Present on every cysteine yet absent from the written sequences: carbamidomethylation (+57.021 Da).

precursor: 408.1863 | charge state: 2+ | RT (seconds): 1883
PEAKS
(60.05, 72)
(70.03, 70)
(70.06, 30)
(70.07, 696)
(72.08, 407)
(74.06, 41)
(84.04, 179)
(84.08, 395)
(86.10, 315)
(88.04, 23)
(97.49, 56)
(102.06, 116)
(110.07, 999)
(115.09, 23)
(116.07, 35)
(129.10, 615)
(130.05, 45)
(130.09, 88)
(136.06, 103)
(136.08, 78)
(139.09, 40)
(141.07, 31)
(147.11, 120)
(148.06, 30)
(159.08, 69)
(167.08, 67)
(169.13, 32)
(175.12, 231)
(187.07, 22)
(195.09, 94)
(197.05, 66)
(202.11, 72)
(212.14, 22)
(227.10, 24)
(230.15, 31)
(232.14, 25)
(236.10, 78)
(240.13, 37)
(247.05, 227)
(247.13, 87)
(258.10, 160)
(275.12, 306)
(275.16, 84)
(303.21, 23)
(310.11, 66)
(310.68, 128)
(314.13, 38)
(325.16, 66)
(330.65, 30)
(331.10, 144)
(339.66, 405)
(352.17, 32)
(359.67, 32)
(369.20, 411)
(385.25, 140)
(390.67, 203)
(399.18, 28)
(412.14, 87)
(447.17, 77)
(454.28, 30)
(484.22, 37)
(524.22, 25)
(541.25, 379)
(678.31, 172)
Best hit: HHGDHGR - 0.99
PTMs: none
Formula: C32H46N16O10
Monoisotopic mass: 814.3583 Da
Error: -0.3 ppm
Matched intensity: 38%
Bond coverage: 6 of 6
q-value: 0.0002
Observed mass: 814.358 Da
Residues the ladder does not order: none
Interpreted peaks:
175.12: y1+ +R
232.14: y2+ +G
369.20: y3+ +H
484.22: y4+ +D
541.25: y5+ +G
678.31: y6+ +H
339.66: y6++
275.12: b2+ +HH
447.17: b4+ +GD
352.17: y3-NH3+
524.22: y5-NH3+
330.65: y6-H2O++
314.13: b3-H2O+
247.13: a2+
399.18: parent-H2O++
310.11: int. HGD
88.04: immonium D
110.07: immonium H

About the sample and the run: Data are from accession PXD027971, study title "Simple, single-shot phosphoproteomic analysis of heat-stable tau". Species in the dataset: Macaca mulatta and Rattus norvegicus. Sample details: material: dorsolateral prefrontal cortex; time: 7 years of age; age group: young; extract: heat-stable fraction, TiO2 phosphopeptide enrichment. The proteins had been digested by trypsin. Data acquired on Q Exactive.